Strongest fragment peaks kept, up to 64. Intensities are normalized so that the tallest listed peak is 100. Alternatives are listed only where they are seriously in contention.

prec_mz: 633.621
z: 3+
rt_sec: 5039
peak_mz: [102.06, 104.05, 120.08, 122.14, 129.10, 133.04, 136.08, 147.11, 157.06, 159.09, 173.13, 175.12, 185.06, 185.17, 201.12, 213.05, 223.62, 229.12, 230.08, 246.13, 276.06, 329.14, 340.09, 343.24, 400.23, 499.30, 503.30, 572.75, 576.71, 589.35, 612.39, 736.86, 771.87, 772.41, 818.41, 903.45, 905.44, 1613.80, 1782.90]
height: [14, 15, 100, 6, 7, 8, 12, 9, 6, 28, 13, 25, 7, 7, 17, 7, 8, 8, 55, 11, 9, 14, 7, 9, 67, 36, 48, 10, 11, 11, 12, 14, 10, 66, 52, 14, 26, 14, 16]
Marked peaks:
y1 175.12
y3 400.23
y4 499.30
y5 612.39
y6 772.41
y7 903.45
b2 276.06
a1 133.04
immonium M 104.05
immonium Y 136.08
ID: C[+57.0215]DLYDDLTMC[+57.0215]IVPQR
Match confidence: very strong
Elemental formula: C79H127N21O27S3
Intensity explained: 33%
Bonds covered: 7 of 14
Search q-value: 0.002
Protein's organism: Drosophila melanogaster
Neutral mass: 1897.841 Da
Order not fixed by the main ion series: C1-D2, L3-T8, P13-Q14

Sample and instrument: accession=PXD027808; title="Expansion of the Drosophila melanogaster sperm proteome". The material is from Drosophila melanogaster. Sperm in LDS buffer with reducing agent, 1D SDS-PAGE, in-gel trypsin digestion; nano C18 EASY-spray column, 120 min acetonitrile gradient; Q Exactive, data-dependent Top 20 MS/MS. Conditions of this sample: strain: w1118; material: sperm from seminal vesicles; time: 7 days old; medium: cornmeal medium. Proteins were subjected to digestion with trypsin. Data were collected on Q Exactive.